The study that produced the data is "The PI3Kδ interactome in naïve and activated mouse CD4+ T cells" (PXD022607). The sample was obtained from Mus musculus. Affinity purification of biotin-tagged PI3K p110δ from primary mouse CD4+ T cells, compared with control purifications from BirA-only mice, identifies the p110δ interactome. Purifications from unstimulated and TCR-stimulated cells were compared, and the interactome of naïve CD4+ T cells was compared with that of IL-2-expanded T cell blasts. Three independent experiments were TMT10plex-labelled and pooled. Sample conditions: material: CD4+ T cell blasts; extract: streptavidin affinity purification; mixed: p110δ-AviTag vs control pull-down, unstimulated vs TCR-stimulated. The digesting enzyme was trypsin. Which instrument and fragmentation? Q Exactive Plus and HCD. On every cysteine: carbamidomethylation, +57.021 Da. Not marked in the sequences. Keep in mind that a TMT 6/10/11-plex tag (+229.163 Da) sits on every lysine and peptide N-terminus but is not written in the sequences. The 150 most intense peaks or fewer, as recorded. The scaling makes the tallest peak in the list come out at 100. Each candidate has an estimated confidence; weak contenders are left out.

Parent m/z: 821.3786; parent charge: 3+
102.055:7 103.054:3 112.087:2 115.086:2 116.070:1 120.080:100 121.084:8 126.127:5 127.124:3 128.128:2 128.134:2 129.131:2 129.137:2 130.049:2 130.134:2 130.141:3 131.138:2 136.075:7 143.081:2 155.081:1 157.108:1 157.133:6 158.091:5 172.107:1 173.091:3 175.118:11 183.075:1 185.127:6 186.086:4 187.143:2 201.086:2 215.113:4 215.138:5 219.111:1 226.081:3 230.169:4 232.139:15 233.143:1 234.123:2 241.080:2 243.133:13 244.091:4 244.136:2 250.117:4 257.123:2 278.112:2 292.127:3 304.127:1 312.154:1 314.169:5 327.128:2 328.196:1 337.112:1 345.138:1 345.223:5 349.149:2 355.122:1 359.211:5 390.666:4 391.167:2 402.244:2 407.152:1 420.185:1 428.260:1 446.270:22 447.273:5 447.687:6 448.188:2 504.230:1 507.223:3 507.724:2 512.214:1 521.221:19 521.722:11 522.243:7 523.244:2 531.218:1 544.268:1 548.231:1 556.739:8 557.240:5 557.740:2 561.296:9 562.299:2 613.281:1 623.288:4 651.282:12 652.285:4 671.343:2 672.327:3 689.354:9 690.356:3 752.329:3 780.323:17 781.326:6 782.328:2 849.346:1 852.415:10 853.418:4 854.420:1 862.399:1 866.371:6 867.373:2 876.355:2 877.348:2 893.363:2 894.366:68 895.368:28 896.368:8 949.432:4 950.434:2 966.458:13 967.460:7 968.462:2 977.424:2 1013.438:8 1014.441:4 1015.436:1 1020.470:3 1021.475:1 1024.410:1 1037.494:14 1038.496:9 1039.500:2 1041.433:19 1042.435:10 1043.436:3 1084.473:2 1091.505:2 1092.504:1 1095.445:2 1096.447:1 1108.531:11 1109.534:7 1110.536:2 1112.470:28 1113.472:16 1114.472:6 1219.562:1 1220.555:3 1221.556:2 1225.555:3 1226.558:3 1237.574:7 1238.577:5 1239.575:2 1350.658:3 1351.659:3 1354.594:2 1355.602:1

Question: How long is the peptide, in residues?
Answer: A total of 19 residues.

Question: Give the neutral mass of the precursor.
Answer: The value is 2461.114 Da, the product of (m/z − 1.00728) and 3.

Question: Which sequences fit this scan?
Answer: EM(+31.99)EENFALEAANYQDTIGR (very likely, 90%)

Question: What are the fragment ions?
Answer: 102.055 immonium E; 112.087 immonium R-NH3; 115.086 AA-CO internal; 120.080 immonium F; 121.084 immonium F M+1; 126.127 reporter; 127.124 reporter; 128.128 reporter; 128.134 reporter; 129.131 reporter; 129.137 reporter; 130.134 reporter; 130.141 reporter; 131.138 reporter; 136.075 immonium Y; 143.081 AA internal; 157.108 y1-H2O; 157.133 AL-CO internal; 158.091 y1-NH3; 173.091 EA-CO internal; 175.118 y1; 183.075 EA-H2O internal; 185.127 AL internal; 186.086 AN internal; 187.143 TI-CO internal; 201.086 EA internal; 215.113 y2-NH3; 215.138 TI internal; 219.111 FA internal; 226.081 EN-H2O internal; 230.169 cleaved tag; 232.139 y2; 233.143 y2 M+1; 243.133 LE internal; 244.091 EN internal; 244.136 LE internal M+1; 250.117 NY-CO internal; 257.123 AAN internal; 278.112 NY internal; 292.127 YQ internal; 314.169 ALE internal; 327.128 QDT-H2O internal; 328.196 y3-NH3; 345.138 QDT internal; 345.223 y3; 349.149 ANY internal; 359.211 b1; 407.152 YQD internal; 420.185 AANY internal; 428.260 y4-H2O; 446.270 y4; 447.273 y4 M+1; 504.230 b2-H2O; 522.243 b2; 523.244 b2 M+1; 544.268 y5-NH3; 561.296 y5; 562.299 y5 M+1; 623.288 a3; 651.282 b3; 652.285 b3 M+1; 671.343 y6-H2O; 672.327 y6-NH3; 689.354 y6; 690.356 y6 M+1; 752.329 a4; 780.323 b4; 781.326 b4 M+1; 782.328 b4 M+2; 852.415 y7; 853.418 y7 M+1; 854.420 y7 M+2; 866.371 a5; 867.373 a5 M+1; 876.355 b5-H2O; 877.348 b5-NH3; 894.366 b5; 895.368 b5 M+1; 896.368 b5 M+2; 949.432 y8-NH3; 950.434 y8-NH3 M+1; 966.458 y8; 967.460 y8 M+1; 968.462 y8 M+2; 1013.438 a6; 1014.441 a6 M+1; 1015.436 a6 M+2; 1020.470 y9-NH3; 1021.475 y9-NH3 M+1; 1024.410 b6-NH3; 1037.494 y9; 1038.496 y9 M+1; 1039.500 y9 M+2; 1041.433 b6; 1042.435 b6 M+1; 1043.436 b6 M+2; 1084.473 a7; 1091.505 y10-NH3; 1092.504 y10-NH3 M+1; 1095.445 b7-NH3; 1096.447 b7-NH3 M+1; 1108.531 y10; 1109.534 y10 M+1; 1110.536 y10 M+2; 1112.470 b7; 1113.472 b7 M+1; 1114.472 b7 M+2; 1219.562 y11-H2O; 1220.555 y11-NH3; 1221.556 y11-NH3 M+1; 1225.555 b8; 1226.558 b8 M+1; 1237.574 y11; 1238.577 y11 M+1; 1239.575 y11 M+2; 1350.658 y12; 1351.659 y12 M+1; 1354.594 b9; 1355.602 b9 M+1

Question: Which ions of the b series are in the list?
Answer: b1, b2, b3, b4, b5, b6, b7, b8 and b9.

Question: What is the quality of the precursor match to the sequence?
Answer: The m/z should be 821.3830 in theory, so the error is -5.3 ppm.